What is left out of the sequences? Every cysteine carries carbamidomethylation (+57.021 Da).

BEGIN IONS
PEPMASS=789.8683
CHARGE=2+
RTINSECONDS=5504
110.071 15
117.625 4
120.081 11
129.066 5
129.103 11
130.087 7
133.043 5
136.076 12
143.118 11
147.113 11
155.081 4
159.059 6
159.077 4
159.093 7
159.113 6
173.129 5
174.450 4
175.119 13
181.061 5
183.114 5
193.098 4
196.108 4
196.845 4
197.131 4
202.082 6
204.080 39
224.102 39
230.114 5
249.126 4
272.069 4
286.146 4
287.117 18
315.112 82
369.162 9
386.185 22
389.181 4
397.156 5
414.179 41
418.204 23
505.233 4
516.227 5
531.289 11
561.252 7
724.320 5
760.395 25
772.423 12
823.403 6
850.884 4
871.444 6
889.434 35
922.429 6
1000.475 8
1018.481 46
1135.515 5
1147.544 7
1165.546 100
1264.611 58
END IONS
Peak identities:
y1: 175.119
y4: 418.204
y5: 531.289
y7: 760.395
y8: 889.434
y9: 1018.481
y10: 1165.546
y11: 1264.611
b2: 315.112
b3: 414.179
b4: 561.252
y9-H2O: 1000.475
y10-H2O: 1147.544
b3-NH3: 397.156
a1: 159.059
a2: 287.117
a3: 386.185
internal-TQ: 230.114
immonium F: 120.081
immonium C(cam): 133.043
Candidate: [Delta:H(2)C(2)]-CQVFEETQIGGER (0.85) / other (0.15)
Modifications: an acetaldehyde adduct on the N-terminus; Calculated mass: 1577.7144 Da; Precursor error: +4.8 ppm; Intensity explained: 64%; Backbone bonds with an ion: 8 of 12; Source protein: T-complex protein 1 subunit eta (Cct7, P80313); Residues: 345-357; Observed mass: 1577.722 Da; Order taken from the database: C1-Q2, T7-Q8, G10-E12

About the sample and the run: Proteolysis: trypsin. The technique used to fragment the peptides was HCD.